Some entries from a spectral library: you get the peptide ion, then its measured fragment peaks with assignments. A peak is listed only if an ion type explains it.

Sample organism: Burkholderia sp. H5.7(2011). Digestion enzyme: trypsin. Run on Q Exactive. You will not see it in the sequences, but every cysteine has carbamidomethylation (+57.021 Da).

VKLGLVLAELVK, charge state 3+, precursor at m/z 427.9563
129.1027  40 [y1-H2O]; 147.1133  34 [y1]; 246.1816  13 [y2];
314.1692  60 [int(LAE)]; 359.2634  12 [y3]; 412.2920  15 [int(KLGL)];
488.3090  36 [y4]; 511.3615  40 [b5]; 559.3465  100 [y5];
672.4249  61 [y6]
Probability correct: 0.99